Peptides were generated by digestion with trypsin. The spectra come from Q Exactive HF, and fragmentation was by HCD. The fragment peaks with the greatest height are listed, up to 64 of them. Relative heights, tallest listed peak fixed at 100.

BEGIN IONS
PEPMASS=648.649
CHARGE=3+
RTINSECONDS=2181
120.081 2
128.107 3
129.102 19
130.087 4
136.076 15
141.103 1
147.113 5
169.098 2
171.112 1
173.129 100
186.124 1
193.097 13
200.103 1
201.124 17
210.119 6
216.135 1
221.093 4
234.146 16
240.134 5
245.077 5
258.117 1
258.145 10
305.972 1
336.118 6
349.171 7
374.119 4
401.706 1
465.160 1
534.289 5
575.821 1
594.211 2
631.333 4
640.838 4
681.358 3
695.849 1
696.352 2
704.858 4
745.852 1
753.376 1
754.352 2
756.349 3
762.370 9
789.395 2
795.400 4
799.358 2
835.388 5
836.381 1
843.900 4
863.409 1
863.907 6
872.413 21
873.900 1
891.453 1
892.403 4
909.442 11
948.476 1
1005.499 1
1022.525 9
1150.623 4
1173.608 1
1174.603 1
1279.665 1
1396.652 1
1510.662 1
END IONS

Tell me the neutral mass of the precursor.
Take the m/z, subtract 1.00728, multiply what remains by 3, and you get 1942.925 Da.

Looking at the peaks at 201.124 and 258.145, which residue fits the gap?
Taking the difference yields 57.021, in agreement with glycine (G), residue mass 57.021.

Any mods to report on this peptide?
Reportable modification: yes; carbamidomethylation on K13.

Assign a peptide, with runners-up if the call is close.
{"SLGYDEEKINNFK[+57.0215]DSK": "probable"}

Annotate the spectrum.
a2 = 173.13 | y14²⁺ = 872.41 | y1-H2O = 129.10 | b2 = 201.12 | y2 = 234.15 | Imm-Y = 136.08 | int(GY-CO) = 193.10 | y7 = 909.44 | b3 = 258.15 | y8 = 1022.53 | y12²⁺ = 762.37 | y3 = 349.17 | int(GYD) = 336.12 | y14-NH3²⁺ = 863.91 | y1 = 147.11 | y13-NH3²⁺ = 835.39 | int(DE) = 245.08 | b3-H2O = 240.13 | y4 = 534.29 | int(GY) = 221.09 | y13²⁺ = 843.90 | y1-NH3 = 130.09 | y9 = 1150.62 | y11²⁺ = 704.86 | y6 = 795.40 | int(DEE) = 374.12 | y10-H2O²⁺ = 631.33 | y5 = 681.36 | Imm-F = 120.08 | y11-H2O²⁺ 13C = 696.35 | y14-H2O²⁺ = 863.41 | y8-NH3 = 1005.50 | int(GYDE) = 465.16 | y10 = 1279.67 | y2-H2O = 216.14 | y11-H2O²⁺ = 695.85 | int(LG) = 171.11 | y9²⁺ = 575.82